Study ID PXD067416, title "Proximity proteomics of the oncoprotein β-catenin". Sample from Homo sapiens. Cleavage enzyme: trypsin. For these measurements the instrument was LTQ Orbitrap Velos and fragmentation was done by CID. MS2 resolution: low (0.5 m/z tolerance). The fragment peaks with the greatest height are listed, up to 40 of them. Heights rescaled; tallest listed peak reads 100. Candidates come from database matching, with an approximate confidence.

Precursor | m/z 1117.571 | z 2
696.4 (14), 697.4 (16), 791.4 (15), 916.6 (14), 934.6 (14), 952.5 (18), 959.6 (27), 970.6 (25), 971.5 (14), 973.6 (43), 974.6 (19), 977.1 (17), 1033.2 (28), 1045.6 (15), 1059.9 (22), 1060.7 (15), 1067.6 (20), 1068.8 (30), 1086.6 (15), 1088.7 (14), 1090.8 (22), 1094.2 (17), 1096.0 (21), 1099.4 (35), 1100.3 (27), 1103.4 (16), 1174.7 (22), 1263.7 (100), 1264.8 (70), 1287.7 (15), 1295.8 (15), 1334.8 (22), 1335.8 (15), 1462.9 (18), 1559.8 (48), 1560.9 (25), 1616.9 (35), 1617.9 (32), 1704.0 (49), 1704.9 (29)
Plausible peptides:
- DTVTISGPQAPVFEFVEQLR as its M+1 isotope	90%
Molecular formula: C101H157N25O32; Monoisotopic mass: 2232.1426 Da; Intensity explained: 57%; Organism: Homo sapiens; Neutral mass: 2233.127 Da (M+1 peak); Order not shown by the fragments: T2-V3, T4-I5, P11-E14, F15-R20
Fragment ions: 791.4 (y6); 1263.7 (y10); 1334.8 (y11); 1462.9 (y12); 1559.8 (y13); 1616.9 (y14); 1704.0 (y15); 959.6 (y17++); 1059.9 (y19++); 970.6 (b10); 952.5 (b10-H2O); 1067.6 (y8 or b11); 971.5 (b10 isotope); 1264.8 (y10 isotope); 1335.8 (y11 isotope); 1560.9 (y13 isotope); 1617.9 (y14 isotope); 1704.9 (y15 isotope)